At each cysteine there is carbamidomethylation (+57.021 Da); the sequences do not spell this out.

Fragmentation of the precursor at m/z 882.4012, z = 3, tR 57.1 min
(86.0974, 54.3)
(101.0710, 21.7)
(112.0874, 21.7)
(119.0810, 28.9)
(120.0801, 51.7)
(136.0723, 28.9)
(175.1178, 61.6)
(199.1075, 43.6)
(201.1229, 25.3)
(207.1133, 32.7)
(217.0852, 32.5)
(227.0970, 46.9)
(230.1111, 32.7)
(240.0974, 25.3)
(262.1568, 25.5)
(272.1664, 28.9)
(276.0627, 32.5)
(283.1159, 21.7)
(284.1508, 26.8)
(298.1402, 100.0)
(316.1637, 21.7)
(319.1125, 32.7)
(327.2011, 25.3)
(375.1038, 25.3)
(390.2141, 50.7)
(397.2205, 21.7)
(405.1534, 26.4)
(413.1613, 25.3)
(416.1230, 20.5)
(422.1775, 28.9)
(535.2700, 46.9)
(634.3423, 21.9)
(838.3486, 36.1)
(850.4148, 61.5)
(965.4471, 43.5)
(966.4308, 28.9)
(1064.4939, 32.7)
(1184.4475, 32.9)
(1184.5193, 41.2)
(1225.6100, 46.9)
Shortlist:
1) TQPEAVFFDCDGTLVDSEVICSR, probability 0.90
Molecular formula: C112H173N29O41S2
Bonds covered: 9 of 22
Precursor neutral mass: 2644.182 Da
Order not shown by the fragments: T1-Q2, P3-L14, S17-E18
Ion assignments:
(86.0974, 54.3) immonium L/I
(101.0710, 21.7) immonium Q
(112.0874, 21.7) immonium R-NH3
(119.0810, 28.9) unknown
(120.0801, 51.7) immonium F
(136.0723, 28.9) unknown
(175.1178, 61.6) y(1)
(199.1075, 43.6) unknown
(201.1229, 25.3) unknown
(207.1133, 32.7) unknown
(217.0852, 32.5) unknown
(227.0970, 46.9) unknown
(230.1111, 32.7) b(2)
(240.0974, 25.3) unknown
(262.1568, 25.5) y(2)
(272.1664, 28.9) int GTL
(276.0627, 32.5) unknown
(283.1159, 21.7) unknown
(284.1508, 26.8) unknown
(298.1402, 100.0) int PEA
(316.1637, 21.7) unknown
(319.1125, 32.7) unknown
(327.2011, 25.3) unknown
(375.1038, 25.3) unknown
(390.2141, 50.7) unknown
(397.2205, 21.7) unknown
(405.1534, 26.4) y(3)-NH3
(413.1613, 25.3) unknown
(416.1230, 20.5) unknown
(422.1775, 28.9) y(3)
(535.2700, 46.9) y(4)
(634.3423, 21.9) y(5)
(838.3486, 36.1) unknown
(850.4148, 61.5) y(7)
(965.4471, 43.5) y(8)
(966.4308, 28.9) unknown
(1064.4939, 32.7) y(9)
(1184.4475, 32.9) unknown
(1184.5193, 41.2) unknown
(1225.6100, 46.9) unknown

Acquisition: Protease used: trypsin.